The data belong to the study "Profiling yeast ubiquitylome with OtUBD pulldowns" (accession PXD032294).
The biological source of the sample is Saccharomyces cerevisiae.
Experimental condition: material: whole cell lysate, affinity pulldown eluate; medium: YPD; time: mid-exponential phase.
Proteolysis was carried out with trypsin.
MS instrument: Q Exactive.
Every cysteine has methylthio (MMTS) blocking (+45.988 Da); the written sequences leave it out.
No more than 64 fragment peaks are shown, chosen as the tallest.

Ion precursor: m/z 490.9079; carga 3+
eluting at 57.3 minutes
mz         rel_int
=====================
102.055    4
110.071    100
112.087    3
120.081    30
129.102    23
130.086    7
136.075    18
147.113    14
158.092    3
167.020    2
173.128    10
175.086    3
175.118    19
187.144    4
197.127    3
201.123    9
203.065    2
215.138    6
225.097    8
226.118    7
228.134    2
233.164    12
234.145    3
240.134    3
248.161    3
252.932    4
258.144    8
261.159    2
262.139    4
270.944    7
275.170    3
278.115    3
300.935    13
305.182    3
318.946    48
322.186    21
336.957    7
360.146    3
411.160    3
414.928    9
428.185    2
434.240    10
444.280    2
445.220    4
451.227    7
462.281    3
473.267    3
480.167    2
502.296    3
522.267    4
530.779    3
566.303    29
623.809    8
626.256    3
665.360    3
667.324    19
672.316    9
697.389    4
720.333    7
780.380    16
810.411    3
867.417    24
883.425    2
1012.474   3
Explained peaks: y1 (175.12), y2 (322.19), y3 (451.23), y3++ (226.12), y8++ (530.78), y10++ (623.81), y11++ (667.32), y11+++ (445.22), b2 (225.10), b4 (411.16), y1-NH3 (158.09), y8-NH3++ (522.27), int(SD) (203.07), imm(E) (102.06), imm(H) (110.07), imm(R-NH3) (112.09), imm(F) (120.08)
Candidate sequences:
1) HSDAPQLRDEFR, confident
Mods: none
Chemical formula: C62H95N21O21
Calculated monoisotopic mass: 1469.7011 Da
Explained intensity: 40%
Backbone bonds with an ion: 6 of 11
Protein match: Casein kinase I homolog 3 (YCK3, P39962)
Residues: 65-76
Taxon: Saccharomyces cerevisiae
Residues whose order the peaks leave open: D3-A4, P5-D9